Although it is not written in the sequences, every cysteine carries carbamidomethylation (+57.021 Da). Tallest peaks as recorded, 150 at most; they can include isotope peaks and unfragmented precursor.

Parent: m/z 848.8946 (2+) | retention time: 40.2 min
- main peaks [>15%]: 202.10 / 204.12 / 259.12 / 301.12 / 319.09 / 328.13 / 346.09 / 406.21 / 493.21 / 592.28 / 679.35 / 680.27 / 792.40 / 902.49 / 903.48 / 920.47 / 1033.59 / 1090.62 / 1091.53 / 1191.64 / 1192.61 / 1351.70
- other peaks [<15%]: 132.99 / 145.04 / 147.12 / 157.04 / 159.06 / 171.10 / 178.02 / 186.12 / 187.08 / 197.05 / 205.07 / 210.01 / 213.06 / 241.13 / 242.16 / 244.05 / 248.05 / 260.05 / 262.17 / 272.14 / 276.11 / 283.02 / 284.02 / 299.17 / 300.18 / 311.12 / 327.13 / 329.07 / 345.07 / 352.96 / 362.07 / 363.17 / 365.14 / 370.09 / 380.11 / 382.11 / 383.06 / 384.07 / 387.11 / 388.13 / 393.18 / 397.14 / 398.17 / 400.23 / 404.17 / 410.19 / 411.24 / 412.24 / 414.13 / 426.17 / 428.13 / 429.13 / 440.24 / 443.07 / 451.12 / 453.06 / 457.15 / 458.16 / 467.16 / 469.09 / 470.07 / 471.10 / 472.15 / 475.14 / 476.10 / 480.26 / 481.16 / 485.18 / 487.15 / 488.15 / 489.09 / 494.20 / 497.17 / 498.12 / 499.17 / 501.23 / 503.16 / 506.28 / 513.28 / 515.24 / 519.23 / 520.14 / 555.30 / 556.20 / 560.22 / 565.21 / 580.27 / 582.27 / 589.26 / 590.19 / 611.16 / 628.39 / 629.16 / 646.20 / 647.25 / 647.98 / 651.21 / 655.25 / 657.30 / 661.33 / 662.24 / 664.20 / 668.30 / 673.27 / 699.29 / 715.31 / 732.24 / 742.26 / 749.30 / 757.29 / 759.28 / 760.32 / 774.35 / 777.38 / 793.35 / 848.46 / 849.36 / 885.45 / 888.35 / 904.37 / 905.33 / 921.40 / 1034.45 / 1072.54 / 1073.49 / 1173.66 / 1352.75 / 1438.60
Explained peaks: {"147.12": "y1", "204.12": "y2", "319.09": "y3", "406.21": "y4", "493.21": "y5", "592.28": "y6", "679.35": "y7", "792.40": "y8", "920.47": "y9", "1033.59": "y10", "1090.62": "y11", "1191.64": "y12", "1351.70": "y13", "1438.60": "y14", "145.04": "b2", "259.12": "b3", "346.09": "b4", "506.28": "b5", "664.20": "b7", "777.38": "b8", "186.12": "y2-18", "187.08": "y2-17", "301.12": "y3-18", "475.14": "y5-18", "661.33": "y7-18", "902.49": "y9-18", "903.48": "y9-17", "1072.54": "y11-18", "1173.66": "y12-18", "241.13": "b3-18", "242.16": "b3-17", "328.13": "b4-18", "488.15": "b5-18", "589.26": "b6-18", "646.20": "b7-18", "647.25": "b7-17", "759.28": "b8-18", "760.32": "b8-17", "888.35": "b9-17", "476.10": "y5-18 isotope", "494.20": "y5 isotope", "680.27": "y7 isotope", "793.35": "y8 isotope", "904.37": "y9-17 isotope", "921.40": "y9 isotope", "1034.45": "y10 isotope", "1091.53": "y11 isotope", "1192.61": "y12 isotope", "1352.75": "y13 isotope"}
Match: SGNSCTGIQISVSSDGK, 99%
Molecular formula: C66H113N21O29S; Monoisotopic mass: 1695.7734 Da; Mass error: +0.7 ppm; Share of listed intensity explained: 62%; Stretches of unproven order: S1-G2

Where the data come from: The proteins underwent trypsin digestion. Ion dissociation was performed by HCD. The fragment scans are low resolution (about ±0.5 m/z).